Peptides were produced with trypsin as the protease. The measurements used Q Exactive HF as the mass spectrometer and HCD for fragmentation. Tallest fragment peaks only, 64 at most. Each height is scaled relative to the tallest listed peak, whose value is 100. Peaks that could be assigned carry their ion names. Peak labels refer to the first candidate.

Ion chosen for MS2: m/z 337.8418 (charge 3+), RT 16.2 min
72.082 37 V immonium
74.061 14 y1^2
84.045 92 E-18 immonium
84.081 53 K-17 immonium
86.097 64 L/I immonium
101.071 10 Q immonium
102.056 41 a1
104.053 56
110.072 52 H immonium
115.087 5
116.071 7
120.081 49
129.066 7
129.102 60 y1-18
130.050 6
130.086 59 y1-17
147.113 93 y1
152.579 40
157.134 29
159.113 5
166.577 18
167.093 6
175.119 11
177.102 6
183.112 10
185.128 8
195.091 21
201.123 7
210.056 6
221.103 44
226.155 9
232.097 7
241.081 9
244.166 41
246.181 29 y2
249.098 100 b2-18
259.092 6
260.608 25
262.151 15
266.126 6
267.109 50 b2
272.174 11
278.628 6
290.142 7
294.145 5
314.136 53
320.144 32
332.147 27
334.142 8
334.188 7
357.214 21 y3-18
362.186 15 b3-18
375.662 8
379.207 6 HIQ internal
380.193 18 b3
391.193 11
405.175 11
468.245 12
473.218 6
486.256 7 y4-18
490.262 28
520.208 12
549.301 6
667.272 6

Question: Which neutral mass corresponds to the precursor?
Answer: 1010.504 Da = 3 × (m/z − 1.00728).

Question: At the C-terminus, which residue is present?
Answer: That is lysine (K).

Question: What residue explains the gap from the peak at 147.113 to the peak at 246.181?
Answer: Gap of 99.068 observed, consistent with residue mass 99.068 for valine (V).

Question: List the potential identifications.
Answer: EHIQEEVK (confidence 0.95)

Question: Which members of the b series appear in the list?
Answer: b2 and b3.

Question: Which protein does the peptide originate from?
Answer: ATPase inhibitor mai-2, mitochondrial (mai-2, O44441, Caenorhabditis elegans), residues 69 to 76.

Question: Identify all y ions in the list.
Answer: y1 and y2.

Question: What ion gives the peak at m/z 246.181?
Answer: m/z 246.181 is assigned as y2, that is, the last 2 residues (VK), charge 1+.